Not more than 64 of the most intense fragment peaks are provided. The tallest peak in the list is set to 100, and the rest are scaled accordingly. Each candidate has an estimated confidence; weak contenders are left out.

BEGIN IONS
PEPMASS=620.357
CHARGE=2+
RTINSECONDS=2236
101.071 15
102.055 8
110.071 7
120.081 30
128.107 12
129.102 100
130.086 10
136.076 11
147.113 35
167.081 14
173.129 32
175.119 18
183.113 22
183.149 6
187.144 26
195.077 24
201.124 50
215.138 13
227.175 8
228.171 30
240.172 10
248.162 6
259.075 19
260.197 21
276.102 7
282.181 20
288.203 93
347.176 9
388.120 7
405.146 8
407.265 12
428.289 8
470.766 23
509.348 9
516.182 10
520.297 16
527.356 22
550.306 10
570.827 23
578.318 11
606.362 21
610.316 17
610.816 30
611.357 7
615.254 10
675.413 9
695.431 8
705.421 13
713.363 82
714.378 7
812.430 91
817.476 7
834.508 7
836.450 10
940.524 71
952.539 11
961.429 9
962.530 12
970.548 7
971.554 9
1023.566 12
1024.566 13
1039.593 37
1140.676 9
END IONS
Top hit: VTVKVYFDLR
Chance of being right: 0.99
Mods: none; Bonds covered: 7 of 9; From protein: Peptidyl-prolyl cis-trans isomerase B (PPIB, P23284); Residues: 42-51; Protein's organism: Homo sapiens; Precursor neutral mass: 1238.699 Da
Fragment ions:
y1: 175.119
y2: 288.203
y5: 713.363
y6: 812.430
y7: 940.524
y7(2+): 470.766
y8: 1039.593
y8(2+): 520.297
y9(2+): 570.827
b2: 201.124
b4: 428.289
b5: 527.356
b2-H2O: 183.113
b3-H2O: 282.181
b5-H2O: 509.348
a2: 173.129
prec-H2O(2+): 611.357
int(VK): 228.171
imm. F: 120.081
imm. Y: 136.076

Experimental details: The sample originates from Homo sapiens. Cleaved with trypsin. Frag. method: HCD.